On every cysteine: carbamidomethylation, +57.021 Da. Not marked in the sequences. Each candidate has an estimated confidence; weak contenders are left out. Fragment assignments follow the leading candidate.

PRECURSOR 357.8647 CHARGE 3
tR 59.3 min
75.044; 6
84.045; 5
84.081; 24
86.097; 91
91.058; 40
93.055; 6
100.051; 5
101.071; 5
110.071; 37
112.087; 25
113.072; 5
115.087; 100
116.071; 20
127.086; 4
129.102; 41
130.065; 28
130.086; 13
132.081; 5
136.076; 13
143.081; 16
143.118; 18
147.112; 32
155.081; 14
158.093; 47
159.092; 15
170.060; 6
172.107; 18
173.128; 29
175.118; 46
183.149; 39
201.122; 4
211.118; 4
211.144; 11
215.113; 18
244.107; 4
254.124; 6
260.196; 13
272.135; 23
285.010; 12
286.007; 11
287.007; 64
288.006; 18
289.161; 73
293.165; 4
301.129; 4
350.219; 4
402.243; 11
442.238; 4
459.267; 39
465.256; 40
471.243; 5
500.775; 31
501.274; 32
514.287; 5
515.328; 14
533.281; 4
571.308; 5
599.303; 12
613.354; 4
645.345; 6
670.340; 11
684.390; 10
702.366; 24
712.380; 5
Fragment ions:
175.118: y1 +R
289.161: y3 +GG
402.243: y4 +L
459.267: y5 +G
645.345: y6 +W
702.366: y7 +G
465.256: y9++ +GR(+14.02)
500.775: y10++ +A
143.081: b2 +AA
670.340: b7
158.093: y1-NH3
215.113: y2-NH3
272.135: y3-NH3
442.238: y5-NH3
115.087: a2
172.107: a3
244.107: internal GW
301.129: internal GWG
471.243: internal GR(+14.02)GW
86.097: imm. L/I
112.087: imm. R-NH3
159.092: imm. W
501.274: y10++ 13C
Candidate sequences: {"AAGR(+14.02)GWGLGGR": 0.85}
Molecular formula: C46H74N18O12
Precursor mass error: -1.0 ppm
Intensity explained: 53%
Protein match: Alpha-protein kinase 3 (Alpk3, Q924C5)
Location: 6-16
Precursor neutral mass: 1070.572 Da
Order taken from the database: G3-R4

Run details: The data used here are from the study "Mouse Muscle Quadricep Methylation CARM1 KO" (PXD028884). The sample was sourced from Mus musculus. The sample: material: quadriceps muscle; genotype: CARM1 muscle knockout; extract: monomethyl arginine immunoaffinity enrichment. Protease used: trypsin. Instrument: Q Exactive HF, HCD.